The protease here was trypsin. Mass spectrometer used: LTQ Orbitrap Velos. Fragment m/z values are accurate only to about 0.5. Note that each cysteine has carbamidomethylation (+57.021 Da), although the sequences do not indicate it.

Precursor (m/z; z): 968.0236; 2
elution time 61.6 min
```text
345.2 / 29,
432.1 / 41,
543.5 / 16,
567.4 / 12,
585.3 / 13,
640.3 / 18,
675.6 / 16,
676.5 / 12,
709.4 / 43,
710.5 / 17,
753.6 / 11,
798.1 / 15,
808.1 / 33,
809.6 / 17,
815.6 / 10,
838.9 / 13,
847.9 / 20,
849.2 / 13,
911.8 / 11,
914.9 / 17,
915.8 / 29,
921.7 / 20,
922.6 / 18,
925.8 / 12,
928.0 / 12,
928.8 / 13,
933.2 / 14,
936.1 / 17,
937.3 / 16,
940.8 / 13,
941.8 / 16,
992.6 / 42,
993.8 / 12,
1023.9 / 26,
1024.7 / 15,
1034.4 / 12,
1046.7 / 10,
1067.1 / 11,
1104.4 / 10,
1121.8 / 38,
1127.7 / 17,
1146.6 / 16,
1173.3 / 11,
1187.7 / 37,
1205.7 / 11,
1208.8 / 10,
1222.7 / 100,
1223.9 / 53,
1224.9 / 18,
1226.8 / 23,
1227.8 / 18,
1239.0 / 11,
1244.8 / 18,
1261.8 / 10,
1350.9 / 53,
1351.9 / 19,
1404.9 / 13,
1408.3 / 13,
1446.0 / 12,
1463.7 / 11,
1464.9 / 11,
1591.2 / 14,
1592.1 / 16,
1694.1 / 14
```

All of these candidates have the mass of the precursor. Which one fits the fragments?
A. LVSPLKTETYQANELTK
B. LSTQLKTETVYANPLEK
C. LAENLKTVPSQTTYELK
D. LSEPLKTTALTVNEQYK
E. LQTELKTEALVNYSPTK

It is E, LQTELKTEALVNYSPTK. Looking at matched b and y ions, we get 4 for A, 5 for B, 2 for C, 3 for D and 18 for E.

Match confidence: secure, 99%
Interpreted peaks:
345.2,y3
432.1,y4
709.4,y6
921.7,y8
992.6,y9
1121.8,y10
1222.7,y11
1350.9,y12
1463.7,y13
911.8,y16 2+
585.3,b5
1127.7,b10
1226.8,b11
567.4,b5-H2O
1208.8,b11-H2O
710.5,y6 M+1
993.8,y9 M+1
1227.8,b11 M+1
1351.9,y12 M+1
1464.9,y13 M+1